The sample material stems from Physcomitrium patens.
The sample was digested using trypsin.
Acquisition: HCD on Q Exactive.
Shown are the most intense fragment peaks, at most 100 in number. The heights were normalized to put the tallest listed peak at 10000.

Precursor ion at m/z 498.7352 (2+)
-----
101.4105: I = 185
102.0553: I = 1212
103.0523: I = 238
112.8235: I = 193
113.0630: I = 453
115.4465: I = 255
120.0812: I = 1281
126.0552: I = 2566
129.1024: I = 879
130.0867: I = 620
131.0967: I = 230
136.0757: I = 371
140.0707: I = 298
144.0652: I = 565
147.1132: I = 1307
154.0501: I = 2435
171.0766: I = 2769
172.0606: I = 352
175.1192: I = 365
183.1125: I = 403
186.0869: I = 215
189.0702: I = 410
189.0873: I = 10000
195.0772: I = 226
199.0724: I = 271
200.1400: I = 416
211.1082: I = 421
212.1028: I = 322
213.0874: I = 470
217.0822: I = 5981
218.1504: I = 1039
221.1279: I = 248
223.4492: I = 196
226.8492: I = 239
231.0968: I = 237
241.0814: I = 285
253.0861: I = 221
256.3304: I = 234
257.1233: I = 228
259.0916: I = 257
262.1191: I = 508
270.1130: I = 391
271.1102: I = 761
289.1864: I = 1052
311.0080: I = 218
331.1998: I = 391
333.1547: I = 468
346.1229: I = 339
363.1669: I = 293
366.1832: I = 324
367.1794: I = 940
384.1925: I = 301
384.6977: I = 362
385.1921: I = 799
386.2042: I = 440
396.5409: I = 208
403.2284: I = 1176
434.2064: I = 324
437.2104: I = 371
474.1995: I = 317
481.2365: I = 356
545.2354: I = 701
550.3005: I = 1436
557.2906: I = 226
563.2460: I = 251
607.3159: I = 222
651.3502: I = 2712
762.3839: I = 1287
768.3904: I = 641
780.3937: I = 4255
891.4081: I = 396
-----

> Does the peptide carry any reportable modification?
No modifications to list.

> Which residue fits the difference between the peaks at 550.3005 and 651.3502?
The gap amounts to 101.0497; the matching residue is threonine (T) at residue mass 101.0477.

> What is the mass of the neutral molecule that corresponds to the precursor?
Take the m/z, subtract 1.00728, multiply what remains by 2, and you get 995.456 Da.

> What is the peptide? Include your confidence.
SEETFNAAK
Est. probability: 99%
Alternatives: none

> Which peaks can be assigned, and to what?
147.1132 [y1], 218.1504 [y2], 289.1864 [y3], 403.2284 [y4], 550.3005 [y5], 651.3502 [y6], 780.3937 [y7], 217.0822 [b2], 346.1229 [b3], 129.1024 [y1-18], 130.0867 [y1-17], 200.1400 [y2-18], 386.2042 [y4-17], 762.3839 [y7-18], 891.4081 [y8-18], 199.0724 [b2-18], 189.0873 [a2], 186.0869 [internal NA], 213.0874 [internal ET-18], 231.0968 [internal ET], 241.0814 [internal EE-18], 257.1233 [internal NAA], 259.0916 [internal EE], 262.1191 [internal FN], 333.1547 [internal FNA], 363.1669 [internal TFN], 434.2064 [internal TFNA], 102.0553 [immonium E], 120.0812 [immonium F]

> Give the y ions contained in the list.
y1, y2, y3, y4, y5, y6 and y7.

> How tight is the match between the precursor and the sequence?
The calculated value is m/z 498.7353, and the resulting error is -0.1 ppm.

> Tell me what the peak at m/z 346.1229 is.
The peak at m/z 346.1229 belongs to b3, i.e. the first 3 residues (SEE), charge 1+.

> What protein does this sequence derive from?
glutamate-1-semialdehyde 2,1-aminomutase (LOC112293572, A0A2K1J8C1), residues 63 to 71.